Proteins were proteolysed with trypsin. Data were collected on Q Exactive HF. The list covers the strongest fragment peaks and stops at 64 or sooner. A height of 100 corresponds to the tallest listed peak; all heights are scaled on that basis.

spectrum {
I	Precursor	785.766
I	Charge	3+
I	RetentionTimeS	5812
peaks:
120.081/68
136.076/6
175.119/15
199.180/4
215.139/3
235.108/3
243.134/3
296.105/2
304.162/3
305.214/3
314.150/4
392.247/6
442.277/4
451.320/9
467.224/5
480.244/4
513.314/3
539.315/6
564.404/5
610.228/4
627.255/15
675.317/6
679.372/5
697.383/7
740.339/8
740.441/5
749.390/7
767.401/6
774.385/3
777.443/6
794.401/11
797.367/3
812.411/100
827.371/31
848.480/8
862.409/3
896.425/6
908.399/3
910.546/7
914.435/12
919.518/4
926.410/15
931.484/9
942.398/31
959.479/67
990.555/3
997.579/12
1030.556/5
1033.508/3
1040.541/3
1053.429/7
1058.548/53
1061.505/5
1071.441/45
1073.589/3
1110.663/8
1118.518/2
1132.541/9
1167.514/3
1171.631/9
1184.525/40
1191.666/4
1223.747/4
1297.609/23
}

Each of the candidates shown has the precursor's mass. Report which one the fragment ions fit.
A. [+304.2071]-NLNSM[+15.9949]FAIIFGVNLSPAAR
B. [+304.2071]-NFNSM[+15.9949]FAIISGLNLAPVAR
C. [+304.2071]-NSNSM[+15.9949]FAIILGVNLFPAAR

B = [+304.2071]-NFNSM[+15.9949]FAIISGLNLAPVAR. The number of matched b and y ions is 1 for A, 12 for B and 1 for C.

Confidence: confident, 99%
Interpreted peaks:
120.08 immonium F
175.12 y1
305.21 whole tag
442.28 y4
513.31 y5
740.44 y7
749.39 b4-H2O
767.40 b4
896.43 b5-H2O
910.55 y9
914.44 b5
997.58 y10
1033.51 a6
1061.51 b6
1110.66 y11
1132.54 b7
1223.75 y12
Further peaks fit a co-eluting peptide: [+304.2071]-SFGTDFVILEDSIC[+57.0215]YER, 3+, precursor 785.72. Ions: y2 304.16, y3 467.22, b2 539.32, y4 627.26, b4 697.38, y5 740.34, b5 812.41, y6 827.37, y7 942.40, b6 959.48, b7 1058.55, y8 1071.44, b8 1171.63, y9 1184.53, y10 1297.61